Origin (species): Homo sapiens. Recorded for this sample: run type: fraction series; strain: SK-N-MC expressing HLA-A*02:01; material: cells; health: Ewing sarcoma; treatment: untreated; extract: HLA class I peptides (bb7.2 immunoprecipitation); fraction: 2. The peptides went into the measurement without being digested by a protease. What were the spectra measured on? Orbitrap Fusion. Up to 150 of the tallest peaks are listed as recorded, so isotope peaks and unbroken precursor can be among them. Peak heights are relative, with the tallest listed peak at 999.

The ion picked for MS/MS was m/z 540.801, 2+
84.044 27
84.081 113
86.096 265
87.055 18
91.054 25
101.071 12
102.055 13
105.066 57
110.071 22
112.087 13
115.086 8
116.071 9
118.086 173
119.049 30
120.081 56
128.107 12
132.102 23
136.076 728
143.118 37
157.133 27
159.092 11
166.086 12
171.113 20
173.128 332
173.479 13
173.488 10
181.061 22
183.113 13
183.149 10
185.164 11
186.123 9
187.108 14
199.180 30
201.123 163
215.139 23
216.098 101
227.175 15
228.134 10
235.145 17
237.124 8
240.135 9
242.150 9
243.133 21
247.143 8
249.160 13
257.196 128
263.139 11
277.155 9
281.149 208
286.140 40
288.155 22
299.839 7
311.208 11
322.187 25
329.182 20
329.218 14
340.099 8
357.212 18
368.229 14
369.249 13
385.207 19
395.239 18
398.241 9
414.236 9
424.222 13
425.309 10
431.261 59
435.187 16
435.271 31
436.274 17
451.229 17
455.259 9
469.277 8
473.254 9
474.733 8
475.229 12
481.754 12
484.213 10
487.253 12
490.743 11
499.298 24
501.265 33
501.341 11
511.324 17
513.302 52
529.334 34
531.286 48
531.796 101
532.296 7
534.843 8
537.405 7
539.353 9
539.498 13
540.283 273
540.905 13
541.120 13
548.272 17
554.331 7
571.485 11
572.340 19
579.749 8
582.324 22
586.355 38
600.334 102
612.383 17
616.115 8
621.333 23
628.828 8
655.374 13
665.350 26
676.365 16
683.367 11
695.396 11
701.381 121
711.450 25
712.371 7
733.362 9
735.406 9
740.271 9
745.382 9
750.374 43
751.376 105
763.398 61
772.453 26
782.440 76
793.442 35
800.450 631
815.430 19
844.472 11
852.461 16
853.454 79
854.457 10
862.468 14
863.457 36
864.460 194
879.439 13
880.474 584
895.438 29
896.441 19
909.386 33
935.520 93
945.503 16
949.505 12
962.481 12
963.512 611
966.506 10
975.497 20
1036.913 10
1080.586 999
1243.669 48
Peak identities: 84.08 (imm K-NH3), 86.10 (imm L/I), 118.09 (y1), 136.08 (imm Y), 143.12 (internal LG-CO), 171.11 (internal LG), 173.13 (a2), 183.11 (b2-H2O), 201.12 (b2), 263.14 (y2-H2O), 281.15 (y2), 286.14 (internal LGD), 288.16 (b3), 311.21 (internal LSK-H2O), 329.22 (internal LSK), 385.21 (internal LGDV), 398.24 (b4-H2O), 414.24 (internal KLGD), 435.19 (internal GDVY), 473.25 (b9-H2O 2+), 501.34 (a5), 511.32 (b5-H2O), 529.33 (b5), 531.80 (precursor-H2O 2+), 532.30 (precursor-H2O 2+ iso1), 586.36 (b6), 665.35 (y6), 683.37 (b7-H2O), 701.38 (b7), 772.45 (a8), 782.44 (b8-H2O), 793.44 (y7), 800.45 (b8), 862.47 (y8-H2O), 863.46 (y8-NH3), 880.47 (y8), 935.52 (a9), 945.50 (b9-H2O), 963.51 (b9), 1080.59 (precursor)
Match: SLSKLGDVYV (confident)
Theoretical neutral mass: 1079.5863 Da | Matched intensity: 67% | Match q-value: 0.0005 | Neutral mass: 1079.587 Da | Stretches of unproven order: S1-L2
Looks chimeric with: SQIEADFRL (2+, m/z 539.78): 132.10 (y1), 216.10 (b2), 329.18 (b3), 435.27 (y3), 621.33 (y5), 750.37 (y6)